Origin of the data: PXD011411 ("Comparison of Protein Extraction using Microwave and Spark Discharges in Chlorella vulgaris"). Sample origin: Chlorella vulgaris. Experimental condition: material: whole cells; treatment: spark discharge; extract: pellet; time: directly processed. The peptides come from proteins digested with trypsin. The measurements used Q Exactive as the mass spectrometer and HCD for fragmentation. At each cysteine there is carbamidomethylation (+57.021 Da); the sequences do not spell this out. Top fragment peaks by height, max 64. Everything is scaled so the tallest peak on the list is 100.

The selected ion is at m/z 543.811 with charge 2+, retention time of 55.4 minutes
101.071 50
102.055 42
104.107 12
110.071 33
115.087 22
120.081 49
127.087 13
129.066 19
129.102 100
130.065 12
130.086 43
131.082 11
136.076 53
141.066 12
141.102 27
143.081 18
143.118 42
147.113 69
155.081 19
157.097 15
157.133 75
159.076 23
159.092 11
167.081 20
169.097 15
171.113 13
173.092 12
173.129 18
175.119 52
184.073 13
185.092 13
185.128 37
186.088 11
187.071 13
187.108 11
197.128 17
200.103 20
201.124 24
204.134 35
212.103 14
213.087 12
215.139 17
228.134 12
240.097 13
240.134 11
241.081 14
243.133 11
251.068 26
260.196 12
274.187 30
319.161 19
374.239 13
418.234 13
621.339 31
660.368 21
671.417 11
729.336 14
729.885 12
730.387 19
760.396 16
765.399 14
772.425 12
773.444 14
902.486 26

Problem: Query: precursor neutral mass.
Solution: Applying (m/z − 1.00728) × 2 yields 1085.607 Da.

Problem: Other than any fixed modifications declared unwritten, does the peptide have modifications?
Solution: None to report.

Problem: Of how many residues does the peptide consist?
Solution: Length: 11 residues.

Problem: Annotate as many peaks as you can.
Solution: {"147.113": "y1+", "260.196": "y2+", "374.239": "y4+", "660.368": "y7+", "773.444": "y8+", "902.486": "y9+", "185.128": "b2+", "129.102": "y1-H2O+", "130.086": "y1-NH3+", "157.133": "a2+", "228.134": "internal-GGI", "101.071": "imm Q", "102.055": "imm E"}

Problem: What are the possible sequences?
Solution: AIELSAQGGIK
Conf.: 99%

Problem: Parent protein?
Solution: CMP/dCMP-type deaminase domain-containing protein (D9Q98_009814, A0A9D4YSG0), residues 15 to 25.

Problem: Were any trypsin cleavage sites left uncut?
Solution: No, none.

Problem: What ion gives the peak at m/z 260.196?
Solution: The m/z 260.196 peak is y2+, meaning the last 2 residues (IK), charge 1+.

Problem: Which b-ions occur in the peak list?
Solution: b2.